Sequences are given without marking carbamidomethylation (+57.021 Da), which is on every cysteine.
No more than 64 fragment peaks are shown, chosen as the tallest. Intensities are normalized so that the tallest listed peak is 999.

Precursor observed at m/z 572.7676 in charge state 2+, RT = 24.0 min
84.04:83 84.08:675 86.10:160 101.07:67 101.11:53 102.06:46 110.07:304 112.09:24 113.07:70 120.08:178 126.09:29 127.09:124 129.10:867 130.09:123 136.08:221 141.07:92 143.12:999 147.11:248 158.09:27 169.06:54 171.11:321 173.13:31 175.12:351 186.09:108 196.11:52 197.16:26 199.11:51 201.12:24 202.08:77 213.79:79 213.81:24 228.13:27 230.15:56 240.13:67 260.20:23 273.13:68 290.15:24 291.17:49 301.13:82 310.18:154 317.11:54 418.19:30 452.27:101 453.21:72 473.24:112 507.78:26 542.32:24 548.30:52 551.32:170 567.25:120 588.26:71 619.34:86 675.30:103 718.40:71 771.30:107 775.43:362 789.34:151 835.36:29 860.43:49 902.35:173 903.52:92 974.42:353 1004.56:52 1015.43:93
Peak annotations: 84.04 is imm(Q-NH3), 84.08 is imm(K-NH3), 101.07 is imm(Q), 101.11 is imm(K), 129.10 is y(1)-H2O, 130.09 is y(1)-NH3, 136.08 is imm(Y), 143.12 is a(2), 147.11 is y(1), 171.11 is b(2), 228.13 is b(3), 310.18 is y(2), 317.11 is internal NSD, 453.21 is b(5)-NH3, 473.24 is y(3), 588.26 is y(4), 675.30 is y(5), 789.34 is y(6), 835.36 is b(8), 974.42 is y(8)
Ranked matches:
#1 AVGQNSDYYK, probability 0.99
Mods: none; Precursor mass error: +0.9 ppm; Intensity explained: 55%; Bonds covered: 8 of 9; Protein match: Tyrosine-protein kinase (DPMN_064940, A0A9D4CD60); Protein positions: 788-797; Protein's organism: Dreissena polymorpha; Residues whose order the peaks leave open: A1-V2

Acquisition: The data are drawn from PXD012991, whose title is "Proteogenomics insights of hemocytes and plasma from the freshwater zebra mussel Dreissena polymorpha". This sample is of Dreissena polymorpha origin. Peptides were generated by digestion with trypsin. The data come from Q Exactive.